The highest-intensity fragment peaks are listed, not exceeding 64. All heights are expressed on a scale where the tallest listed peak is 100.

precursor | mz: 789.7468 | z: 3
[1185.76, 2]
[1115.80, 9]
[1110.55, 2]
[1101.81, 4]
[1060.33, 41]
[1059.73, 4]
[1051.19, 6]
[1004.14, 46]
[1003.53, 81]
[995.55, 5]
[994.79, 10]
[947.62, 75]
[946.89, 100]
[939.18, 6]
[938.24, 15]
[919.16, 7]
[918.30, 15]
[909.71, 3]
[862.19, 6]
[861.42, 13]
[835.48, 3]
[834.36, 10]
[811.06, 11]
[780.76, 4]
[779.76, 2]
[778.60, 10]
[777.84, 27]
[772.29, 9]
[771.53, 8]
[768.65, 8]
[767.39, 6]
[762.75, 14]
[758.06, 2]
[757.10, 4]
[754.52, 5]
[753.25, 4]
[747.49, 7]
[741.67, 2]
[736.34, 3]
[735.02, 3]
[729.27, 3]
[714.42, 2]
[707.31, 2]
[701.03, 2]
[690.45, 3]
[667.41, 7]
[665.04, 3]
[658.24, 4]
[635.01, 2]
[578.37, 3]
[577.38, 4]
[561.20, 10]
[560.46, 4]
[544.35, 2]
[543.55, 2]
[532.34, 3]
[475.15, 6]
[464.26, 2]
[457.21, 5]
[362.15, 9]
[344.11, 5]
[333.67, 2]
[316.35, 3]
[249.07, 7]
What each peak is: y16^2 = 811.06; y17^2 = 861.42; y18^2 = 918.30; y19^2 = 946.89; y20^2 = 1003.53; y21^2 = 1060.33; y22^2 = 1110.55; b2 = 249.07; b3 = 362.15; b4 = 475.15; b7 = 747.49; y19-H2O^2 = 938.24; y20-H2O^2 = 994.79; b3-H2O = 344.11; b4-H2O = 457.21; b8 or y8 = 834.36
Top hit: M[Oxidation]TLLGNTSANITATKPMTASTVK
Confidence in the match: 90%
PTMs: oxidation on M1; Molecular formula: C99H175N27O35S2; Calculated mass: 2366.2185 Da; Error: +0.0 ppm; Intensity explained: 49%; Bond coverage: 7 of 22; Neutral mass: 2366.219 Da; Stretches of unproven order: S8-K23

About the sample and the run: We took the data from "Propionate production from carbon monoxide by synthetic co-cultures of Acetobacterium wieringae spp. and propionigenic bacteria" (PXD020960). The study covers Acetobacterium wieringae and Anaerotignum neopropionicum DSM 3847. Conditions of this sample: strain: Acetobacterium wieringae strain JM + Anaerotignum neopropionicum DSM 3847; material: cell pellet; treatment: carbon monoxide with 20 mM acetate; medium: basal medium with 1 mM formate, 0.1 g/L yeast extract, 20 mM acetate, CO/N2/CO2 (50:30:20) headspace; time: day 15; extract: SDS lysate, in-gel trypsin digest; fraction: gel slice 1. The protein sample was treated with trypsin for digestion. Spectra from LTQ Orbitrap, fragmentation method CID. The fragment scans are low resolution (about ±0.5 m/z).